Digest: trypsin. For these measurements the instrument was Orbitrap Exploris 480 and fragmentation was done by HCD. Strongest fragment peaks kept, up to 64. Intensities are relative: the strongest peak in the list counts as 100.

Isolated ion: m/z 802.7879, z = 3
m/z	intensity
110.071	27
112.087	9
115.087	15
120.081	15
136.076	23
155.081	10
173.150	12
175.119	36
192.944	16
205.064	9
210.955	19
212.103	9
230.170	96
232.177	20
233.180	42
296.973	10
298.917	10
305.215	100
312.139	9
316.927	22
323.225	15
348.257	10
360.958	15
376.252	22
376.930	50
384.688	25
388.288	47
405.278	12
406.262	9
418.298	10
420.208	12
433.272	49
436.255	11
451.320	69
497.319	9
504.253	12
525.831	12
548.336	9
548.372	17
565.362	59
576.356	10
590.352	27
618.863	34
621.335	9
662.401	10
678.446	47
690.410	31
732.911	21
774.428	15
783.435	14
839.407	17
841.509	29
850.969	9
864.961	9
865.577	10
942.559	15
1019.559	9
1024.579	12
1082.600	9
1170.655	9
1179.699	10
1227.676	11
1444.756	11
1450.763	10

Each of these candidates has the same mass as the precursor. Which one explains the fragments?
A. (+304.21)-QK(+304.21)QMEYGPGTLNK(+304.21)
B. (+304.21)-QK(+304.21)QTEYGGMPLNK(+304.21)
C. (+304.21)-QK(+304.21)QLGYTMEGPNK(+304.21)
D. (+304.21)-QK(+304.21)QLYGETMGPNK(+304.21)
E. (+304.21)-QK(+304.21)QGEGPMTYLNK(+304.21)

Answer: E
Matched b and y fragment ions: 7 for A, 7 for B, 5 for C, 5 for D and 17 for E.

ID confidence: 99%
Assigned peaks: y1 451.320, y2 565.362, y3 678.446, y4 841.509, y5 942.559, y7 1170.655, y8 1227.676, b1 433.272, b2 865.577, b3^2 497.319, b4^2 525.831, b5 1179.699, b5^2 590.352, b6^2 618.863, b8^2 732.911, b9^2 783.435, b10^2 864.961, y2-NH3 548.336, b9-H2O^2 774.428, a1 405.278, imm(Y) 136.076, intact tag 305.215